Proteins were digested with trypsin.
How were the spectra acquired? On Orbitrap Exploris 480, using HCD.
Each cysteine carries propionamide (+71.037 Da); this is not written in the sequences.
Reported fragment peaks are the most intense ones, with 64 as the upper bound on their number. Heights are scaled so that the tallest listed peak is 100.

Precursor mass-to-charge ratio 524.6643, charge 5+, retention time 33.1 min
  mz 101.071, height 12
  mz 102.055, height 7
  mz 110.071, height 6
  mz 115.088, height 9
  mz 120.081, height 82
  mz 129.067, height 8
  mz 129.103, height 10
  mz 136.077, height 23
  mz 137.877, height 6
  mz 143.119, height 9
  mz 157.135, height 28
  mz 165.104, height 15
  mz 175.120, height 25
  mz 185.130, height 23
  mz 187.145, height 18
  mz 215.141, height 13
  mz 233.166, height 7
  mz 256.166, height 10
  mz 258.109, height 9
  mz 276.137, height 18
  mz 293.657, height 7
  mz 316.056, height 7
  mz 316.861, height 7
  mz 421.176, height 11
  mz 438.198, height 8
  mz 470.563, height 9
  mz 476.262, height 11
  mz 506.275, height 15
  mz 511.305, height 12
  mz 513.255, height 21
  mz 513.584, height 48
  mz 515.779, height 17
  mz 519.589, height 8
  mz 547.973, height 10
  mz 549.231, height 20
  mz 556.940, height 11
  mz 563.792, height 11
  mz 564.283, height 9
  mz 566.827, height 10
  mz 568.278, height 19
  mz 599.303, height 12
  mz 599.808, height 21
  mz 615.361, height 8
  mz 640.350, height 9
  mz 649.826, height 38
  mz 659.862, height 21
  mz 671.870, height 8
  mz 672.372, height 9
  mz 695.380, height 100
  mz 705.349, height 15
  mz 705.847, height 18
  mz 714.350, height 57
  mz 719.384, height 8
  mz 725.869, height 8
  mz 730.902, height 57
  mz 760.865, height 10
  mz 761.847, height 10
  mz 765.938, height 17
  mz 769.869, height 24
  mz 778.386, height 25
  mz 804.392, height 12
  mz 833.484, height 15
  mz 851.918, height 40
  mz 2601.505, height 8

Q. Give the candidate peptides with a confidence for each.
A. AGYEQIAAIFQETADNEKEHAKR
Estimated confidence: very strong, 99%

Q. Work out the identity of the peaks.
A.
101.07: a(2)
102.06: imm E
110.07: imm H
120.08: imm F
129.07: b(2)
136.08: imm Y
157.14: int(IA-28)
175.12: y(1)
185.13: int(IA)
256.17: int(IAA)
258.11: int(EQ)
276.14: int(FQ)
421.18: b(4)
506.28: y(8)(2+)
511.31: y(4)
549.23: b(5)
563.79: y(9)(2+)
568.28: y(14)(3+)
599.30: y(10)(2+)
640.35: y(5)
649.83: y(11)(2+)
705.35: y(12)-18(2+)
705.85: y(12)-17(2+)
714.35: y(12)(2+)
769.87: y(13)-17(2+)
778.39: y(13)(2+)
804.39: b(8)
851.92: y(14)(2+)